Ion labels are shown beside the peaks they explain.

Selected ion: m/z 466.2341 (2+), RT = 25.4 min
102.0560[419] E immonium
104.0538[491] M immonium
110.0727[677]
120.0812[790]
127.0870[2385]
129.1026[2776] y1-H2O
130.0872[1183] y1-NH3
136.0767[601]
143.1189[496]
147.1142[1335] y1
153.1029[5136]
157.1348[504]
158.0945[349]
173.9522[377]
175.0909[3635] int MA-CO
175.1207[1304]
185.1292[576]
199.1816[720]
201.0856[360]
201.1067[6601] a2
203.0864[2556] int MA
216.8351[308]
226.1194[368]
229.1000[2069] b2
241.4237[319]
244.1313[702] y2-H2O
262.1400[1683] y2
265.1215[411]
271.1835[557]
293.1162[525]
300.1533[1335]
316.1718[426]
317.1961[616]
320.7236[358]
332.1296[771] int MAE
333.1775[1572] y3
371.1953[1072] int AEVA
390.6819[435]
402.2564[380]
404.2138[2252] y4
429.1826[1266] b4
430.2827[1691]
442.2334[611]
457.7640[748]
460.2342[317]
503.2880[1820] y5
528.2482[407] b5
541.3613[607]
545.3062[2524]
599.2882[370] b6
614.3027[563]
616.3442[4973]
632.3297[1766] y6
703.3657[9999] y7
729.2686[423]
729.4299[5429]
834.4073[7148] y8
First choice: PMAEVAADK
Reliability: 99%
Modifications: none
Precursor mass error: +6.0 ppm

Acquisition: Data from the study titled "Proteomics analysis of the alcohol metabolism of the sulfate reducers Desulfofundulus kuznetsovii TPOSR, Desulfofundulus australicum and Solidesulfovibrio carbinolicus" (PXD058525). Recorded for this sample: material: cells; genotype: wild type; treatment: electron donor: methanol; dose: 20 mM; medium: sulfate basal medium with cobalt and vitamin B12; time: mid-exponential phase. The peptides result from digestion with trypsin. Run on Orbitrap Exploris 480, fragmented with HCD.